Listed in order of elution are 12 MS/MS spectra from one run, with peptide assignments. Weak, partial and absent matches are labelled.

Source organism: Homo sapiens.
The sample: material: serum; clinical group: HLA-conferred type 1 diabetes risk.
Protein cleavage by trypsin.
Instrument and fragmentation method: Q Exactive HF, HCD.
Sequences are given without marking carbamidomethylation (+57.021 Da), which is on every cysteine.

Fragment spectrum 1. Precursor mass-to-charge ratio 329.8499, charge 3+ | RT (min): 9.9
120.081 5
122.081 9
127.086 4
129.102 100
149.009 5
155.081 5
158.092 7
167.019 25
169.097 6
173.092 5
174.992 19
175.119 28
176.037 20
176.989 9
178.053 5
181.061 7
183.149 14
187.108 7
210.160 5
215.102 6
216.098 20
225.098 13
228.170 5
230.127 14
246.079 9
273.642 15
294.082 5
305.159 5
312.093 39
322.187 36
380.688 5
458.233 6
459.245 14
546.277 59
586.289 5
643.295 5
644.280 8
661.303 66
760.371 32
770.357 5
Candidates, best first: {"VKVDSHFR": "almost certain"}
Peak labels:
175.119 → y1
322.187 → y2
459.245 → y3
230.127 → y3²⁺
546.277 → y4
273.642 → y4²⁺
661.303 → y5
760.371 → y6
380.688 → y6²⁺
228.170 → b2
158.092 → y1-NH3
305.159 → y2-NH3
643.295 → y5-H2O
644.280 → y5-NH3
210.160 → b2-H2O
187.108 → int. VD-CO
215.102 → int. VD
225.098 → int. SH
120.081 → F immonium

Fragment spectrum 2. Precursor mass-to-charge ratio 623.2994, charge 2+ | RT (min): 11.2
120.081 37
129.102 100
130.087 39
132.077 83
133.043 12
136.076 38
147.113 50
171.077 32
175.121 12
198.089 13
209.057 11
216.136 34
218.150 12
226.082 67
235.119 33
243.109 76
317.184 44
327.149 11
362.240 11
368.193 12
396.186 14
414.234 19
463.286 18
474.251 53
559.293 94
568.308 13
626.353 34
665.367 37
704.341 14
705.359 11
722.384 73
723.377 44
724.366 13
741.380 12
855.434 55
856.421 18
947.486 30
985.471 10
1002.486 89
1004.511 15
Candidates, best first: {"NQFNDYTSKK isolated at M+1": "almost certain"}
Peak labels:
147.113 → y1
362.240 → y3
463.286 → y4
626.353 → y5
741.380 → y6
1002.486 → y8
243.109 → b2
129.102 → y1-H2O
130.087 → y1-NH3
985.471 → y8-NH3
226.082 → b2-NH3
216.136 → int. SK
317.184 → int. TSK
120.081 → F immonium
136.076 → Y immonium

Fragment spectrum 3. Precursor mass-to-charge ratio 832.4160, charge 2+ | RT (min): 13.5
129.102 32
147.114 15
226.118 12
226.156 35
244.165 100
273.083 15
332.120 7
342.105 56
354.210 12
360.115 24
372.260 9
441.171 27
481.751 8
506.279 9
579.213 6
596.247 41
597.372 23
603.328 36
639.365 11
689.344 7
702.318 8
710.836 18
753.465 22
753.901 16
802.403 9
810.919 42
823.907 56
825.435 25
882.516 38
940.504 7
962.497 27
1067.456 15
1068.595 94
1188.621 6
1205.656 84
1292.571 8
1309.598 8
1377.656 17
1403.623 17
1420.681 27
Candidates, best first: {"[Carbamyl]-DNSVHWERPQKPK": "highly likely"}
Peak labels:
147.114 → y1
244.165 → y2
372.260 → y3
597.372 → y5
753.465 → y6
882.516 → y7
1068.595 → y8
1205.656 → y9
603.328 → y9²⁺
273.083 → b2
360.115 → b3
596.247 → b5
1067.456 → b8
1292.571 → b10
1420.681 → b11
710.836 → b11²⁺
129.102 → y1-H2O
226.156 → y2-H2O
1188.621 → y9-NH3
342.105 → b3-H2O
441.171 → b4-H2O
579.213 → b5-NH3
1403.623 → b11-NH3
702.318 → b11-NH3²⁺
332.120 → a3
823.907 → precursor-NH3²⁺
226.118 → int. PQ

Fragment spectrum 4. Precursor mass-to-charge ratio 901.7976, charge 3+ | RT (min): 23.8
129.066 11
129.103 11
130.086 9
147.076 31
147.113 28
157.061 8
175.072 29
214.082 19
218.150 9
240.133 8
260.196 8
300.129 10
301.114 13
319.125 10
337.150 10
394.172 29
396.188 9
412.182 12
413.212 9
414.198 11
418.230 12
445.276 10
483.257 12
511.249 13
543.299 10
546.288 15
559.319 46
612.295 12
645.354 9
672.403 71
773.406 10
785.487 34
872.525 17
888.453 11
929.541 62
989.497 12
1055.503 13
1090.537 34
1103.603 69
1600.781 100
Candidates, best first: {"QVWSLREGKQ[Deamidated]VGSGVTTDQVQAEAK isolated at M+1": "more likely than not", "Q[Deamidated]VWSLREGKQVGSGVTTDQVQAEAK isolated at M+1": "less likely"}
Peak labels (best match):
147.113 → y1
218.150 → y2
418.230 → y4
546.288 → y5
645.354 → y6
989.497 → y9
1090.537 → y10
129.103 → y1-H2O
130.086 → y1-NH3
1600.781 → y16-H2O

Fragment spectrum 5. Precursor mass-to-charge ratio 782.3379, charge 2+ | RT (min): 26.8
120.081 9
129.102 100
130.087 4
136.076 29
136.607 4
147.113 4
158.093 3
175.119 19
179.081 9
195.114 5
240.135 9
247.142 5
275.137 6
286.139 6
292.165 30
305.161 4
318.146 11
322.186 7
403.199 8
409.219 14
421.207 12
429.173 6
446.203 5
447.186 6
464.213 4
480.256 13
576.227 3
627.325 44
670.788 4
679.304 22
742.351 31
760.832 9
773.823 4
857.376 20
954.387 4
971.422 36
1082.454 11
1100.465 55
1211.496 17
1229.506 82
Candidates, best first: {"[Carbamyl]-YKEENDDFASFR": "highly likely"}
Peak labels:
175.119 → y1
322.186 → y2
409.219 → y3
480.256 → y4
627.325 → y5
742.351 → y6
857.376 → y7
971.422 → y8
1100.465 → y9
1229.506 → y10
679.304 → y11²⁺
464.213 → b3
158.093 → y1-NH3
305.161 → y2-NH3
954.387 → y8-NH3
1082.454 → y9-H2O
1211.496 → y10-H2O
670.788 → y11-NH3²⁺
318.146 → b2-NH3
446.203 → b3-H2O
447.186 → b3-NH3
576.227 → b4-NH3
179.081 → a1
773.823 → precursor-NH3²⁺
120.081 → F immonium
136.076 → Y immonium

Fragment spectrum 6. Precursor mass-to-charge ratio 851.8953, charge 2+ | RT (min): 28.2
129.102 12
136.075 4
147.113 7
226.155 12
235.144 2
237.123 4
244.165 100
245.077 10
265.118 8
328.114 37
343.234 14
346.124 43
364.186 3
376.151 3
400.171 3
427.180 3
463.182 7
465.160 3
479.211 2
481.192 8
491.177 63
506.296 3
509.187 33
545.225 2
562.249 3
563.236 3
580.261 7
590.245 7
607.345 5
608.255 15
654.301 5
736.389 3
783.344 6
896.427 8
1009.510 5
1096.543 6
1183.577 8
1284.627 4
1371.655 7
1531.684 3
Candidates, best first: {"[Carbamyl]-KCSTSSLLEACTFR": "less likely", "K[Carbamyl]CSTSSLLEACTFR": "less likely"}
The doubt is over which residue is modified.
Peak labels (best match):
654.301 → y5
783.344 → y6
896.427 → y7
1009.510 → y8
1096.543 → y9
1183.577 → y10
1284.627 → y11
1371.655 → y12
1531.684 → y13

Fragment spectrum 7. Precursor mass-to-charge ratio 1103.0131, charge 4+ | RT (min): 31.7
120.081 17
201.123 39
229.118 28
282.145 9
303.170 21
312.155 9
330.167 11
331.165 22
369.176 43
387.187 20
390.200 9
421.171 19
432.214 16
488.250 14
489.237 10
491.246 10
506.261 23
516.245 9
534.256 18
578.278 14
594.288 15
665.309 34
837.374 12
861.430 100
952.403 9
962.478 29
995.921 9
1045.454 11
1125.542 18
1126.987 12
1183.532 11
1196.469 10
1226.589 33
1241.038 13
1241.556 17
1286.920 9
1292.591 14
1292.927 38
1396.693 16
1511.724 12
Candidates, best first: {"DLTGFPGPLNDQDNEDCINRHNVYIN[Deamidated]GITYTPVSSTNEK": "more likely than not"}
Peak labels:
390.200 → y3
491.246 → y4
578.278 → y5
665.309 → y6
861.430 → y8
962.478 → y9
1125.542 → y10
1226.589 → y11
1396.693 → y13
1511.724 → y14
1292.591 → y34³⁺
229.118 → b2
330.167 → b3
387.187 → b4
534.256 → b5
1183.532 → b31³⁺
312.155 → b3-H2O
369.176 → b4-H2O
516.245 → b5-H2O
201.123 → a2
506.261 → a5
594.288 → int. PGPLND
120.081 → F immonium
1292.927 → y34³⁺ M+1

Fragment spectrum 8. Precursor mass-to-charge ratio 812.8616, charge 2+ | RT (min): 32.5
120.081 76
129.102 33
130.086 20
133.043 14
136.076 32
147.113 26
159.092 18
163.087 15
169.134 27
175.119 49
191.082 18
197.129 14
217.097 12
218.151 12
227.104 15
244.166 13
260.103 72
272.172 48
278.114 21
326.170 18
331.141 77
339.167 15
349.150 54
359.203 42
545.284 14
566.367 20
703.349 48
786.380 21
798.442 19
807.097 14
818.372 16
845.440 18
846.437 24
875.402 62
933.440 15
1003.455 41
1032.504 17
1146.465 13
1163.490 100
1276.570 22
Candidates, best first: {"[Carbamyl]-FSAICQGDGTWSPR": "highly likely"}
Peak labels:
175.119 → y1
272.172 → y2
359.203 → y3
545.284 → y4
703.349 → y6
818.372 → y7
875.402 → y8
1003.455 → y9
1163.490 → y10
1276.570 → y11
191.082 → b1
278.114 → b2
349.150 → b3
1146.465 → y10-NH3
260.103 → b2-H2O
331.141 → b3-H2O
163.087 → a1
120.081 → F immonium
133.043 → C(cam) immonium
159.092 → W immonium

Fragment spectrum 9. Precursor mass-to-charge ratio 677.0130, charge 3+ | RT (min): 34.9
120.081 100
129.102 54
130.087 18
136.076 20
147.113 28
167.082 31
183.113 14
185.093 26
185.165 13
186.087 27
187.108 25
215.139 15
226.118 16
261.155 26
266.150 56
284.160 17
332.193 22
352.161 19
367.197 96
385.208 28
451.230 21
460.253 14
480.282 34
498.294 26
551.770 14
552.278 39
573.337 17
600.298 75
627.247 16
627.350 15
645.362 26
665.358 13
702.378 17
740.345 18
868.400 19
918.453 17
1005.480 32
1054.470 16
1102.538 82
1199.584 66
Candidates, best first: {"[Carbamyl]-AAPSVTLFPPSSEELQANK": "highly likely"}
Peak labels:
147.113 → y1
261.155 → y2
332.193 → y3
460.253 → y4
573.337 → y5
702.378 → y6
918.453 → y8
1005.480 → y9
1102.538 → y10
551.770 → y10²⁺
1199.584 → y11
600.298 → y11²⁺
186.087 → b2
129.102 → y1-H2O
130.087 → y1-NH3
352.161 → b4-H2O
451.230 → b5-H2O
552.278 → b6-H2O
665.358 → b7-H2O
167.082 → int. PS-H2O
185.093 → int. PS
187.108 → int. SV
215.139 → int. TL
266.150 → int. PSV-H2O
284.160 → int. PSV
385.208 → int. PSVT
498.294 → int. PSVTL
645.362 → int. PSVTLF
120.081 → F immonium

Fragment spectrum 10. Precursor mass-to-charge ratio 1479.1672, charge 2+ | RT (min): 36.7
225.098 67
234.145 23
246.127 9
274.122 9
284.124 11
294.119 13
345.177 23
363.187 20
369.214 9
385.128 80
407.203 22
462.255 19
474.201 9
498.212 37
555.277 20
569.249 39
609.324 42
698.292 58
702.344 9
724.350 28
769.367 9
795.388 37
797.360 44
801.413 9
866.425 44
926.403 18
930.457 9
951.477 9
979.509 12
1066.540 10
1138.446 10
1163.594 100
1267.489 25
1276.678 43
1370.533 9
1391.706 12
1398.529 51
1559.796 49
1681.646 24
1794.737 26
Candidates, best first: {"SHCIAEVEN[Ammonia-loss]DEMPADLPSLAADFVESK": "more likely than not"}
Peak labels:
234.145 → y2
363.187 → y3
462.255 → y4
609.324 → y5
724.350 → y6
795.388 → y7
866.425 → y8
979.509 → y9
1066.540 → y10
1163.594 → y11
1276.678 → y12
1391.706 → y13
1559.796 → y15
225.098 → b2
385.128 → b3
498.212 → b4
569.249 → b5
698.292 → b6
797.360 → b7
926.403 → b8
1138.446 → b10
1267.489 → b11
1398.529 → b12
1681.646 → b15
1794.737 → b16
345.177 → y3-H2O
769.367 → a7
1370.533 → a12
246.127 → int. CI-CO
274.122 → int. CI
284.124 → int. PAD
369.214 → int. PSLA
474.201 → int. CIAE
555.277 → int. PSLAAD

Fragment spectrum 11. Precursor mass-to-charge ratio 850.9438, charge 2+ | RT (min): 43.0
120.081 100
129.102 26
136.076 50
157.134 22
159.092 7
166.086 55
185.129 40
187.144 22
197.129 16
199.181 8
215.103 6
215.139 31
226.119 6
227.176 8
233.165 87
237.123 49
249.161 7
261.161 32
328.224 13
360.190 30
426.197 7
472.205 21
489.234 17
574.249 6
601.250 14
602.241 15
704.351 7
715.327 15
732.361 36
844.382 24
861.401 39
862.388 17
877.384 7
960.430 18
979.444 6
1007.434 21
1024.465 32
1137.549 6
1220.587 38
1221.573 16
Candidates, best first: {"FIEDNIEYITIIAF": "almost certain"}
Peak labels:
166.086 → y1
237.123 → y2
261.161 → b2
732.361 → b6
861.401 → b7
1024.465 → b8
1137.549 → b9
602.241 → b5-NH3
715.327 → b6-NH3
844.382 → b7-NH3
1007.434 → b8-NH3
1220.587 → b10-H2O
1221.573 → b10-NH3
233.165 → a2
157.134 → int. IA-CO
185.129 → int. IA
187.144 → int. IT-CO
197.129 → int. IT-H2O
199.181 → int. II-CO
215.139 → int. IT
227.176 → int. II
328.224 → int. ITI
472.205 → int. IEDN
120.081 → F immonium
136.076 → Y immonium

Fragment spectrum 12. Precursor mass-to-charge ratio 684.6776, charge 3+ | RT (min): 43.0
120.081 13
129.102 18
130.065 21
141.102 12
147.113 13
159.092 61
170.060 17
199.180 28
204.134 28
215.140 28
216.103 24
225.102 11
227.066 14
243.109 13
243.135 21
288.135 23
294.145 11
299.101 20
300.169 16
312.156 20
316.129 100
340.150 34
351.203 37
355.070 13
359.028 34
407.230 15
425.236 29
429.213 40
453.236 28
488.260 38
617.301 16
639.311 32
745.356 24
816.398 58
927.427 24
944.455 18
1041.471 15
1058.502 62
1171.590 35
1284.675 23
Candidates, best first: {"[Glu->pyro-Glu]-EDLIWELLNQAQEHFGK": "more likely than not"}
Peak labels:
147.113 → y1
204.134 → y2
351.203 → y3
488.260 → y4
617.301 → y5
745.356 → y6
816.398 → y7
944.455 → y8
1058.502 → y9
1171.590 → y10
1284.675 → y11
227.066 → b2
340.150 → b3
453.236 → b4
639.311 → b5
129.102 → y1-H2O
927.427 → y8-NH3
1041.471 → y9-NH3
312.156 → a3
215.140 → int. EL-CO
243.109 → int. NQ
243.135 → int. EL
288.135 → int. WE-CO
300.169 → int. IW
316.129 → int. WE
429.213 → int. IWE
120.081 → F immonium
159.092 → W immonium